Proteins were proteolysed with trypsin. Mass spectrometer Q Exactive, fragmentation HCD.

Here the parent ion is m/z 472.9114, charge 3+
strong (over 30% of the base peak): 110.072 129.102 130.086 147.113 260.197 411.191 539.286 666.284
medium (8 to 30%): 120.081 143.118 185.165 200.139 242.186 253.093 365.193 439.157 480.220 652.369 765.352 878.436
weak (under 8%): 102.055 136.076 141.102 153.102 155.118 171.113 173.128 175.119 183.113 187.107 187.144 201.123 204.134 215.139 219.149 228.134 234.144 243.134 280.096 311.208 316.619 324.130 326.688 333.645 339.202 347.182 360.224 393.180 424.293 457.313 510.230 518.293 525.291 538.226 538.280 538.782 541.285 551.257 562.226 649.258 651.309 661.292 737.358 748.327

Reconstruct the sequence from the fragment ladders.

Precursor (3+) at m/z 472.9114: neutral mass 1415.712 Da.

y series, read from the C-terminus, starting from water plus a proton (19.018):
y1 147.113: +128.095 = K
y2 260.197: +113.084 = L/I
y3 411.191: +150.994 = C(+47.98)
y4 539.286: +128.095 = K
y5 652.369: +113.083 = L/I
Delta (MH+ - last y): 764.35 = residues not identified by this step

Series: b; read from: N-terminus; start: a proton (1.007):
b2 228.134: +227.127 = a gap, perhaps A + R, or L/I + N, or Q + V
b3 365.193: +137.059 = H
b4 480.220: +115.027 = D
b5 551.257: +71.037 = A
b6 666.284: +115.027 = D
b7 765.352: +99.068 = V
b8 878.436: +113.084 = L/I

Reading, N- to C-terminus: (227.127 Da)HDADVLKC[Trioxidation]LK (unresolved stretches are given as masses). Any L could be I.

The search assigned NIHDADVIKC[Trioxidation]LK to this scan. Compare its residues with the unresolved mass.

NI weighs 227.127, for the gap of 227.127.
Peptide mass: 1415.708 Da (calculated).

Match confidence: 90%
Peak assignments:
110.07	imm. H
129.10	y1-18
130.09	y1-17
147.11	y1
200.14	a2
228.13	b2
242.19	y2-18
253.09	HD internal
260.20	y2
280.10	KC[Trioxidation] internal
324.13	HDA internal
326.69	y5(2+)
333.65	b6(2+)
347.18	b3-18
365.19	b3
393.18	y3-18
411.19	y3
439.16	HDAD internal
480.22	b4
539.29	y4
551.26	b5
649.26	b6-17
652.37	y5
666.28	b6
737.36	a7
748.33	b7-17
765.35	b7
878.44	b8